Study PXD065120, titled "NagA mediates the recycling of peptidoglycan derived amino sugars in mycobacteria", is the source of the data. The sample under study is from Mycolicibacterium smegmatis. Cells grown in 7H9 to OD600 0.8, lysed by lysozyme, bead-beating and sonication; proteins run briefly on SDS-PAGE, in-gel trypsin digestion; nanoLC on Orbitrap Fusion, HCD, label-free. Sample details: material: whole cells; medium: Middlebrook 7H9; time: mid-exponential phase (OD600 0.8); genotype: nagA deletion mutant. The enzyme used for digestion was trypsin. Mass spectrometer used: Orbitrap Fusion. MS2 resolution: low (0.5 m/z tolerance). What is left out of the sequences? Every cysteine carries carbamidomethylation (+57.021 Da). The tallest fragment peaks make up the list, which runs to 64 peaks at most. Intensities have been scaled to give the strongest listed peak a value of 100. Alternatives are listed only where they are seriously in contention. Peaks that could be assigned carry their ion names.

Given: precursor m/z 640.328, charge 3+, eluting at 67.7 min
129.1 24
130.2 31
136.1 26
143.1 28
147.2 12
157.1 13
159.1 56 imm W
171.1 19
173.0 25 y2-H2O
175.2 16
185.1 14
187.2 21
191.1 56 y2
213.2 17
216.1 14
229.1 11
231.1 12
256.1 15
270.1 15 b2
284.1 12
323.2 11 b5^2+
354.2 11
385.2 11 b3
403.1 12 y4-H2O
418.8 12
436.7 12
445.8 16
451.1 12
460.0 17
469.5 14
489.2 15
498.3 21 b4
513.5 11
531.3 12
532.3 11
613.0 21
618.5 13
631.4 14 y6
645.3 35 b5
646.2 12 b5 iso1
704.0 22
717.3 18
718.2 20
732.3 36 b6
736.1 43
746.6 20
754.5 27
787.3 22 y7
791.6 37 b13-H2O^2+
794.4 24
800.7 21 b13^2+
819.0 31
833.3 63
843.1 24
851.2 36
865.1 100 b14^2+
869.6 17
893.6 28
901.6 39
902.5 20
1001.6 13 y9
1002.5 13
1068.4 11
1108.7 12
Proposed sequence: LRDLM(+15.99)SWVDRPITETA - 99%
Mods: oxidation on M5
Share of listed intensity explained: 35%
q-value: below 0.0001
From protein: Ketol-acid reductoisomerase (NADP(+)) (ilvC, A0QUX8)
Residues: 322-337
Protein's organism: Mycolicibacterium smegmatis